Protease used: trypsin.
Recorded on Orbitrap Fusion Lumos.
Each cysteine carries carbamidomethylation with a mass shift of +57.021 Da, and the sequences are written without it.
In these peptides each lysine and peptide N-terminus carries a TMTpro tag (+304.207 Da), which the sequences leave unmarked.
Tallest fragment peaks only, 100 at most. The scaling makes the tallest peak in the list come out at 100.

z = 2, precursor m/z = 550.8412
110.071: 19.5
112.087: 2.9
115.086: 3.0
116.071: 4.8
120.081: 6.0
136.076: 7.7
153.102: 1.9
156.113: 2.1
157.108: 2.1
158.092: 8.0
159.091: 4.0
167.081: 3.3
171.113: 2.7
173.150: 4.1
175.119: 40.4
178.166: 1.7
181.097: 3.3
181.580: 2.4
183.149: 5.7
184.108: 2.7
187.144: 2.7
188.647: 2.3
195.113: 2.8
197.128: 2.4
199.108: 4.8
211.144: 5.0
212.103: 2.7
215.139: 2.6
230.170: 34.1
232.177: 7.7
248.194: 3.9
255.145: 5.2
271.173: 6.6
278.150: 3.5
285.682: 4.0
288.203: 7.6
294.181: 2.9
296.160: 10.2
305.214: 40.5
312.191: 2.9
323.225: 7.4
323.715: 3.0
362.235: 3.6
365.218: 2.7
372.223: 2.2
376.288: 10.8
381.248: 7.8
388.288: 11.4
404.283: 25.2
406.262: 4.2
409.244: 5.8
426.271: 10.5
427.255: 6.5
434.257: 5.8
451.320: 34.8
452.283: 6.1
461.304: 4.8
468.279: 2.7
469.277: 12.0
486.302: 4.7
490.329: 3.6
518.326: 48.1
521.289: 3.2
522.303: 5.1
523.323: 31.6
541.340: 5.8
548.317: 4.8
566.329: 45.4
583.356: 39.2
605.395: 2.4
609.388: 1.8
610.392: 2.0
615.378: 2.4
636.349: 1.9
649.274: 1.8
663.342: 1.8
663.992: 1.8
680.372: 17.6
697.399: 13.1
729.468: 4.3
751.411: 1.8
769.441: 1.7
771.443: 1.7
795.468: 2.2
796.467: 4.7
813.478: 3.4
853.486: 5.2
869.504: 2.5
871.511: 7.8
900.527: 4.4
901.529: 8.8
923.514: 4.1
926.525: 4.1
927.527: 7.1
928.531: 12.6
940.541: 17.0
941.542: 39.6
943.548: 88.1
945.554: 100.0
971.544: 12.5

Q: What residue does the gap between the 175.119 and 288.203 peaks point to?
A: The peaks are 113.084 apart, matching leucine or isoleucine (L/I) with residue mass 113.084.

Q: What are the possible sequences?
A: VNPPTLR
Match probability: 99%

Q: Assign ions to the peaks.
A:
- R-NH3 immonium, 112.09
- y1-H2O, 157.11
- y1-NH3, 158.09
- y1, 175.12
- y2-NH3, 271.17
- int(PPT-H2O), 278.15
- y2, 288.20
- int(PTL-H2O), 294.18
- int(PPT), 296.16
- intact tag, 305.21
- int(PTL), 312.19
- y3-NH3, 372.22
- a1, 376.29
- b1, 404.28
- int(PPTL), 409.24
- y4-NH3, 469.28
- y4, 486.30
- a2, 490.33
- b2, 518.33
- y5-NH3, 566.33
- y5, 583.36
- b3, 615.38
- y6-NH3, 680.37
- y6, 697.40
- b5-H2O, 795.47
- b5, 813.48

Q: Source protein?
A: Inverted formin-2 (Inf2, Q0GNC1), residues 592 to 598.

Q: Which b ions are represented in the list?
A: b1, b2, b3 and b5.

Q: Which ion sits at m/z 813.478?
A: The peak at m/z 813.478 is the ion b5, which here means the first 5 residues (VNPPT), charge 1+.